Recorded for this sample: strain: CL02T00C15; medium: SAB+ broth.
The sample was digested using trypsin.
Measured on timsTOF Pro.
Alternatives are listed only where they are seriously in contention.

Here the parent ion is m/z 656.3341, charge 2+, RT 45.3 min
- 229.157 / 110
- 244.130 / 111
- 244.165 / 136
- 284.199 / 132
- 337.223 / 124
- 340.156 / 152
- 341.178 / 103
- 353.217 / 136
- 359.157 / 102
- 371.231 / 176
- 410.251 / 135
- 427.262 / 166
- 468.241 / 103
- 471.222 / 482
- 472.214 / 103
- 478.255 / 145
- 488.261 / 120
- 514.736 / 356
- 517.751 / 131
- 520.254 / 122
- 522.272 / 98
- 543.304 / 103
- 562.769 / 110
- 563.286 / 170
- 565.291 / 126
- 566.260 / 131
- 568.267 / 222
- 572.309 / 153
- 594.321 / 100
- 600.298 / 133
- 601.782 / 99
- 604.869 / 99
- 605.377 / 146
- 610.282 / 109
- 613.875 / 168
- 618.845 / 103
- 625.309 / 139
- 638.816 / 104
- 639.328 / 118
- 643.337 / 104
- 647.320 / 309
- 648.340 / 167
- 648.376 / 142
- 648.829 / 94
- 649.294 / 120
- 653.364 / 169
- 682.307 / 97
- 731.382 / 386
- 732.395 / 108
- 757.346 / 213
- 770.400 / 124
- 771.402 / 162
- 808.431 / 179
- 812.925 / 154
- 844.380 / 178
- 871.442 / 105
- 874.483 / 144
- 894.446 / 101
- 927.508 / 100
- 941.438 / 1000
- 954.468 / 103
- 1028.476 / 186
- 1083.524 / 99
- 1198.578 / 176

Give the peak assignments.
610.282 (y5); 757.346 (y6); 844.380 (y7); 941.438 (y8); 471.222 (y8++); 1028.476 (y9); 514.736 (y9++); 1198.578 (y11); 284.199 (b3); 371.231 (b4); 244.130 (y2-H2O); 359.157 (y3-NH3); 562.769 (y10-NH3++); 353.217 (b4-H2O); 771.402 (b8-H2O); 647.320 (precursor-H2O++); 566.260 (internal PSFSF)

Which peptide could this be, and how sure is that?
#1 IGLSPSFSFNDK	0.99

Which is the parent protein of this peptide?
Outer membrane protein beta-barrel domain-containing protein (F2Z07_21915, A0A6L3ILD1), residues 160 to 171.